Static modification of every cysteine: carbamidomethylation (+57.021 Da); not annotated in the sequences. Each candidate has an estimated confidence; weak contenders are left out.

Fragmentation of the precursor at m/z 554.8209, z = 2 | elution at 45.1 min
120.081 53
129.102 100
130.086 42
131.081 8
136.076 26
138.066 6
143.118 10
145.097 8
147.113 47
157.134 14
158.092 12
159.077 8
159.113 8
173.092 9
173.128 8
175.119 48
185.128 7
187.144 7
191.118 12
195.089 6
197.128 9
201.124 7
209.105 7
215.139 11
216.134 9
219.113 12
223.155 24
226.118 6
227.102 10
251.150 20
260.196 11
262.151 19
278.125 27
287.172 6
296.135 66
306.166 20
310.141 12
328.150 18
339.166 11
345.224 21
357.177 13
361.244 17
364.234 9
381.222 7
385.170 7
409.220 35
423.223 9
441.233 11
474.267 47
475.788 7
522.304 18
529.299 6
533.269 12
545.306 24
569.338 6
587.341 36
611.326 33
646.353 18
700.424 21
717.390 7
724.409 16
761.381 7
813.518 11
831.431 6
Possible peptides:
- SAHILPETLK [0.99]
Mods: none
Formula: C50H85N13O15
Precursor mass error: -1.4 ppm
Matched intensity: 44%
Bond coverage: 7 of 9
Source protein: Fe-hydrogenase (TDE_1593, Q73MB6)
Location: 391-400
Organism: Treponema denticola
Peak assignments:
y1-18: 129.102
y1-17: 130.086
a2: 131.081
y1: 147.113
b2: 159.077
y2: 260.196
b3-18: 278.125
b3: 296.135
int(PET-18): 310.141
int(PET): 328.150
y3: 361.244
int(HIL): 364.234
a4: 381.222
b4: 409.220
int(LPET): 441.233
y8^2: 475.788
b5: 522.304
y5: 587.341
y6: 700.424
b8-18: 831.431
Likely also present: SKAIEITSNATAEGLR, 3+, precursor 554.30. Ions: y1 175.119, b2 216.134, b3 287.172, y3 345.224, y4 474.267, b5 529.299, y5 545.306, y6 646.353, y7 717.390

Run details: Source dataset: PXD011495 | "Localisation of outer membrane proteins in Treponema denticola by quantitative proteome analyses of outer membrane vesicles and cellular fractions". Species of origin: Treponema denticola ATCC 35405. Protease: trypsin. Instrument for these spectra: Q Exactive.